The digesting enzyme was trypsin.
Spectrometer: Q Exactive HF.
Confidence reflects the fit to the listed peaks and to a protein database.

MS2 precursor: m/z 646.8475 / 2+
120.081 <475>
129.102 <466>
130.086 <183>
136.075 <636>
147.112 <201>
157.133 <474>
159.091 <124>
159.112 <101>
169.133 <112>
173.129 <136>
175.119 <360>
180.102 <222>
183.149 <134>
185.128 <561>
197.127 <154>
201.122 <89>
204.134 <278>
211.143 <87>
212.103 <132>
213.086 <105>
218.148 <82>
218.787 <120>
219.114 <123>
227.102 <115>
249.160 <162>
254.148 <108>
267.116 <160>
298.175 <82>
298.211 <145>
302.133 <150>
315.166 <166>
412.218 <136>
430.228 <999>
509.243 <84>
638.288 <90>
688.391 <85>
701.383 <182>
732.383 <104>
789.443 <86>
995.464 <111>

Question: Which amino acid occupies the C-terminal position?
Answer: Lysine, written K.

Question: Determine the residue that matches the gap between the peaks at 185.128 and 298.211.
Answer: The gap equals 113.083 and corresponds to leucine or isoleucine (L/I), which has a residue mass of 113.084.

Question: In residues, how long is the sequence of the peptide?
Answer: It has 12 residues.

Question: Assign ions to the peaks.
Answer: y1 +K = 147.112; y2 +G = 204.134; y4 +PE = 430.228; y7 +ASL = 701.383; b2 +AL = 185.128; b3 +I = 298.211; y1-18 = 129.102; y1-17 = 130.086; y3-18 = 315.166; y4-18 = 412.218; a2 = 157.133; int SL-28 = 173.129; int LP-28 = 183.149; int SL = 201.122; int LP = 211.143; int PE = 227.102; int SLP = 298.175; imm(Y) = 136.075

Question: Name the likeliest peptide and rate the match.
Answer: ALIYMASLPEGK - 0.99

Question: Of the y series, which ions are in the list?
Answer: y1, y2, y4 and y7.

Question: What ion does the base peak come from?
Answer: m/z 430.228 corresponds to y4, i.e. the last 4 residues (PEGK), charge 1+.

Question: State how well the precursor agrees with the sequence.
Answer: The mass error is -3.2 ppm, as the calculated m/z is 646.8496.